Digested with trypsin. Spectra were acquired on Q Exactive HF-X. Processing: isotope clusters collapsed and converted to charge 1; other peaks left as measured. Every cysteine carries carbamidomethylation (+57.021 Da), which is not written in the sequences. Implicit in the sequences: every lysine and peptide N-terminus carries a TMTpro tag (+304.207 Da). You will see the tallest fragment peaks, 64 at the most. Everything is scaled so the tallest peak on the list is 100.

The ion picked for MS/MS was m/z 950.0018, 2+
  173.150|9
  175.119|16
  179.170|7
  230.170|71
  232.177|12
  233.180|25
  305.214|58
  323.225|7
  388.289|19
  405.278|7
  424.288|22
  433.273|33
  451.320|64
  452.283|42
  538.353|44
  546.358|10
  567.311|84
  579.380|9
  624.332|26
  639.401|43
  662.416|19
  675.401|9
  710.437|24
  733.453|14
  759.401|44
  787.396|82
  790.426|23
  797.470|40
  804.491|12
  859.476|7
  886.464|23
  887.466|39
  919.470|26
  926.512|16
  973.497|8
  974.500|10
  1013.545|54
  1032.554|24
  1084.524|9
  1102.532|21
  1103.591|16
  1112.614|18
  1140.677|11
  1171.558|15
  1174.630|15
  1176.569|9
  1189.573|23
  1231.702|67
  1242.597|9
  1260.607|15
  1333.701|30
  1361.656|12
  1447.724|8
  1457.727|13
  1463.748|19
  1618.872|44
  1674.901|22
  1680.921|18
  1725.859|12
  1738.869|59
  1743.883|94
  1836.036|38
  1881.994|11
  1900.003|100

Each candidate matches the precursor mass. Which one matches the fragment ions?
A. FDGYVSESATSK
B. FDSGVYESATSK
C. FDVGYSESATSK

Option A, FDGYVSESATSK. b and y ions matched in the spectrum: 19 for A, 14 for B and 16 for C.

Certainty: firm, 99%
Peak annotations:
ion	m/z
y1	451.320
y2	538.353
y3	639.401
y4	710.437
y5	797.470
y6	926.512
y7	1013.545
y8	1112.614
y11	1447.724
b1	452.283
b2	567.311
b3	624.332
b4	787.396
b5	886.464
b6	973.497
b7	1102.532
b8	1189.573
b9	1260.607
b10	1361.656
b7-H2O	1084.524
b8-H2O	1171.558
b9-H2O	1242.597
a1	424.288
a4	759.401
whole tag	305.214